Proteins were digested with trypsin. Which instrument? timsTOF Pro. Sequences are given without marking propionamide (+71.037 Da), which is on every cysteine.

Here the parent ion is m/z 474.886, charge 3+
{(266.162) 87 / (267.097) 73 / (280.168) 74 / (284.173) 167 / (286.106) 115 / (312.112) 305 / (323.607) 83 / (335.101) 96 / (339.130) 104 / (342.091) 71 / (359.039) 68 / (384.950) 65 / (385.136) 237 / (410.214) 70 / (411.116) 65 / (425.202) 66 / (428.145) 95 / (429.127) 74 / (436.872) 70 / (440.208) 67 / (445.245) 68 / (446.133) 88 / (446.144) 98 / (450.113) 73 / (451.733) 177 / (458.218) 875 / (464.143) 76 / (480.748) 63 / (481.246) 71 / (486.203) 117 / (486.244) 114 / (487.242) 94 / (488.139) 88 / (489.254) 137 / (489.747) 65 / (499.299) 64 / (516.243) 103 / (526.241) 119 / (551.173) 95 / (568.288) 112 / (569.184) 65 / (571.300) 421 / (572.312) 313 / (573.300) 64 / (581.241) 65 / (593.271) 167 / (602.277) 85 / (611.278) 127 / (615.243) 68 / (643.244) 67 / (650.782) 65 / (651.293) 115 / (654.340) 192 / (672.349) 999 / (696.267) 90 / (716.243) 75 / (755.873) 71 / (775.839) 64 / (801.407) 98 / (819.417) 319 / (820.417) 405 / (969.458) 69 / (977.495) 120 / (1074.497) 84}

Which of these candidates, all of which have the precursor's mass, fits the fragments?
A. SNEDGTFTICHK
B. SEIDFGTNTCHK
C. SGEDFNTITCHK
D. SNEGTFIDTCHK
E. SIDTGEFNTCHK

Selected: A, SNEDGTFTICHK. Matching the b and y ions to the spectrum gives 10 for A, 2 for B, 3 for C, 3 for D and 2 for E.

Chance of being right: 99%
Explained peaks:
266.162 → y2-H2O
284.173 → y2
312.112 → internal-CH
410.214 → y6^2+
428.145 → b4-H2O
429.127 → b4-NH3
440.208 → y3-H2O
446.144 → b4
451.733 → y7-H2O^2+
458.218 → y3
489.254 → y8^2+
526.241 → internal-TICH
571.300 → y4
602.277 → y10-H2O^2+
611.278 → y10^2+
654.340 → y5-H2O
672.349 → y5
801.407 → y6-H2O
819.417 → y6
977.495 → y8
1074.497 → y9-H2O